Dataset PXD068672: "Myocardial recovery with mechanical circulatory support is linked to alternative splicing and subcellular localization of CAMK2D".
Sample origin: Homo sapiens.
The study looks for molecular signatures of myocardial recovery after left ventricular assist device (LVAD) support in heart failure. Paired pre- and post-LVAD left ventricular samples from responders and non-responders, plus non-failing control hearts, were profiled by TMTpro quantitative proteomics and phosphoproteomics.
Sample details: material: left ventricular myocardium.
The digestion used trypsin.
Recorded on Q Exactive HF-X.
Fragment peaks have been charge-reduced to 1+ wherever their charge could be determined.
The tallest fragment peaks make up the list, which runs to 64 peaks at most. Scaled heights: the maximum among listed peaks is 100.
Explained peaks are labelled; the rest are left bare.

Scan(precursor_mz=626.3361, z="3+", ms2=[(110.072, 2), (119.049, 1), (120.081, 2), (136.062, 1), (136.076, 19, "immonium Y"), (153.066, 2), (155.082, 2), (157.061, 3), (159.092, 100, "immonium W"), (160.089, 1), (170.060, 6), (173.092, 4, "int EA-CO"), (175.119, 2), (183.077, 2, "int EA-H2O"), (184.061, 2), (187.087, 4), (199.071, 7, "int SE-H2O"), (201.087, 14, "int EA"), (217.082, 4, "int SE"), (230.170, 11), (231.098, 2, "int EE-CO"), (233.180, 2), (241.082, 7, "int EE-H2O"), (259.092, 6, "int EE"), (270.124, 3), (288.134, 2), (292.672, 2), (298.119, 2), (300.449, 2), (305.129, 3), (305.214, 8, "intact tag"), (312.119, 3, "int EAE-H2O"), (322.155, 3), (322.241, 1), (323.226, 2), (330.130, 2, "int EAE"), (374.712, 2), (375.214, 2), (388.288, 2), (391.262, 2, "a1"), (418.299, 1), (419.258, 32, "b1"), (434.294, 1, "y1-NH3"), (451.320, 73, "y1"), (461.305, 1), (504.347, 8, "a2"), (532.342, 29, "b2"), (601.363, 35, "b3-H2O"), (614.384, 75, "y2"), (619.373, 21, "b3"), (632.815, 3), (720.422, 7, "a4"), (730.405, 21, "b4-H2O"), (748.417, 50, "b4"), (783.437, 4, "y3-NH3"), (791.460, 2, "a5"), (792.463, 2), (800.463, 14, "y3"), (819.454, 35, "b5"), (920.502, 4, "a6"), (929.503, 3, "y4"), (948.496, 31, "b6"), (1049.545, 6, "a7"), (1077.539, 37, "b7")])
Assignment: [+304.2071]-NISEAEEWYK[+304.2071] (0.99)
Modified residues: a TMTpro tag on the N-terminus and a TMTpro tag on K10; Formula: C73[13C]14H131N15[15N]4O26; Monoisotopic mass: 1875.9864 Da; From protein: Desmin (DES, P17661); Protein's organism: Homo sapiens; Neutral mass: 1875.986 Da; Residues the ladder does not order: none